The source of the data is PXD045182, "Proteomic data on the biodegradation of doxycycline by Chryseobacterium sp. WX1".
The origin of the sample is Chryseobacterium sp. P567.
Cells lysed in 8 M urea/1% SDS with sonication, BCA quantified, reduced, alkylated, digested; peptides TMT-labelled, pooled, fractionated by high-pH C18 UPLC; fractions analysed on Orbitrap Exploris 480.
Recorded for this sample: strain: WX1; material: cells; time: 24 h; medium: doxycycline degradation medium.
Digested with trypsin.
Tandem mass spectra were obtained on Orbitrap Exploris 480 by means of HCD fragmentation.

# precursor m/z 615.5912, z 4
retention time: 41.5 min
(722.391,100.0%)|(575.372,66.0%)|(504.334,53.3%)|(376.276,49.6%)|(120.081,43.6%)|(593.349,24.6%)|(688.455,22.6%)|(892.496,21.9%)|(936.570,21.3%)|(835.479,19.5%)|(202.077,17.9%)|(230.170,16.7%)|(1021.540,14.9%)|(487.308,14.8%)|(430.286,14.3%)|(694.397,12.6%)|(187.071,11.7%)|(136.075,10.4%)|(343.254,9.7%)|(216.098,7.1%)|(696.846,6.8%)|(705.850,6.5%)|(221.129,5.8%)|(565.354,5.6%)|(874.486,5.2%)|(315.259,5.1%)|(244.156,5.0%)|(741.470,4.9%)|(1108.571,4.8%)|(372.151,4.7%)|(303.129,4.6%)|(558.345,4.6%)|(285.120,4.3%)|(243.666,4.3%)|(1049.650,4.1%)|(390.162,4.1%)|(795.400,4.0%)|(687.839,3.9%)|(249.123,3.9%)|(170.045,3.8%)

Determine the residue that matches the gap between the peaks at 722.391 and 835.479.
Spacing 113.088 -> leucine or isoleucine (L/I), residue mass 113.084.

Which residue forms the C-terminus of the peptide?
Lysine (K).

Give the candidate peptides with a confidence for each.
[+229.1629]-ISYELGESSNTITFLAQK[+229.1629]
Match probability: 0.99

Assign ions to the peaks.
y1+ 376.276
y2+ 504.334
y3+ 575.372
y4+ 688.455
y6+ 936.570
y7+ 1049.650
b1+ 343.254
b2+ 430.286
b3+ 593.349
b4+ 722.391
b5+ 835.479
b6+ 892.496
b7+ 1021.540
b8+ 1108.571
y2-NH3+ 487.308
y2-NH3++ 244.156
y3-NH3+ 558.345
b6-H2O+ 874.486
a1+ 315.259
a3+ 565.354
a4+ 694.397
int(GE) 187.071
int(NT) 216.098
int(TF-CO) 221.129
int(TF) 249.123
int(SNT-H2O) 285.120
int(SNT) 303.129
int(SSNT) 390.162
imm F 120.081
imm Y 136.075
whole tag 230.170

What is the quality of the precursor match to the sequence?
That is an error of -0.2 ppm, since the calculated m/z is 615.5913.

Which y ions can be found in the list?
y1, y2, y3, y4, y6 and y7.

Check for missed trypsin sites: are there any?
No.